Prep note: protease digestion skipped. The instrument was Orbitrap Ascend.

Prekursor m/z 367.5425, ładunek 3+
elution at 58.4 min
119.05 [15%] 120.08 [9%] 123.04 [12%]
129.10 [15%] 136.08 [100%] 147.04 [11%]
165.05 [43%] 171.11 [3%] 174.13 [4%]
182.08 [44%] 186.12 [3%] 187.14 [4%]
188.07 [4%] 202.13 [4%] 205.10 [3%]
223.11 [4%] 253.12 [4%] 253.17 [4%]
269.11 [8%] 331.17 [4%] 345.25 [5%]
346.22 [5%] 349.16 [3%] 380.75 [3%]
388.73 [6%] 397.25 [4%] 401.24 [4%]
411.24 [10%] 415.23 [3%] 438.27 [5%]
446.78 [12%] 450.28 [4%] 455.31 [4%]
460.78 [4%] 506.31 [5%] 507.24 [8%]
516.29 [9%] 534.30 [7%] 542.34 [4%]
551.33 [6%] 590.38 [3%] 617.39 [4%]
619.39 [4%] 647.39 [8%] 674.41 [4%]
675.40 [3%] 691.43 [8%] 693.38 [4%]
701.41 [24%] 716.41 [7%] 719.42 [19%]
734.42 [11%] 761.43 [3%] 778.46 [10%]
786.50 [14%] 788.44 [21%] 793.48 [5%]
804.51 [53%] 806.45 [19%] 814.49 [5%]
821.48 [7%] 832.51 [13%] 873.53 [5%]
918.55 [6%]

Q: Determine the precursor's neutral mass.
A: It comes to 1099.606 Da, via (m/z − 1.00728) × 3.

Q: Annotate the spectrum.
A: {"y1 +Y": 182.08, "y2 +S": 269.11, "b2 +GK": 186.12, "b4 +LR": 455.31, "b6 +YT": 719.42, "b7 +L": 832.51, "b6-18": 701.41, "b7-18": 814.49, "a6": 691.43, "a7": 804.51, "LRYT internal": 534.30, "imm. Y": 136.08}

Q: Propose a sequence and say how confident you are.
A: GKLRYTLSY (prob. 99%)